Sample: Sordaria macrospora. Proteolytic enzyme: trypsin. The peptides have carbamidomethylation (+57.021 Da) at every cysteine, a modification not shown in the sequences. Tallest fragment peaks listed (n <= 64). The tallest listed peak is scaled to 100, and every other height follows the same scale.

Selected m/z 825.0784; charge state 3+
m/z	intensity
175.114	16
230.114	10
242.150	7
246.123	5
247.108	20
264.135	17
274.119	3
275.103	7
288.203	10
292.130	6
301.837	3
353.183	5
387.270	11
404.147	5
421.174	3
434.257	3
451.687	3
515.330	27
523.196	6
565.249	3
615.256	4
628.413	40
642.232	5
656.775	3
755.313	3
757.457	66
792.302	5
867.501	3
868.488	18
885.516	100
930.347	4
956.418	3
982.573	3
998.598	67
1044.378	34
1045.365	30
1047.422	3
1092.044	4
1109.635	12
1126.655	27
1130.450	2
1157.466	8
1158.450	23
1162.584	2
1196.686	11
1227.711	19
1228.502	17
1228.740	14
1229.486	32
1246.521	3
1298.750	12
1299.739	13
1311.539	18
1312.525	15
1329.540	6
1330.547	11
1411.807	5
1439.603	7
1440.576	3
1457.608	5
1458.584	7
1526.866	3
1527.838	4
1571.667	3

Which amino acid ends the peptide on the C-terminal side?
R = arginine.

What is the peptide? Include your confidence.
QYETCQHDLATQLQELQVIR, confident

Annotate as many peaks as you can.
885.52: y7; 998.60: y8; 757.46: y6; 628.41: y5; 1044.38: b8-H2O; 1229.49: b10-NH3; 1045.37: b8-NH3; 1126.66: y9; 515.33: y4; 1158.45: b9-NH3; 1227.71: y10; 868.49: y7-NH3; 1228.50: b10-H2O; 264.14: a2; 1298.75: y11; 1109.64: y9-NH3; 1330.55: b11-NH3; 387.27: y3; 288.20: y2; 230.11: int. TQ; 1157.47: b9-H2O; 1458.58: b12-NH3; 275.10: b2-NH3; 242.15: int. QL; 1329.54: b11-H2O; 523.20: b8-NH3++; 292.13: b2; 404.15: b3-NH3; 1457.61: b12-H2O; 1411.81: y12; 792.30: b6-H2O; 615.26: b10-NH3++; 930.35: b7-NH3; 1526.87: y13; 274.12: b2-H2O; 434.26: y7-H2O++; 867.50: y7-H2O; 421.17: b3; 1246.52: b10; 1571.67: b13-NH3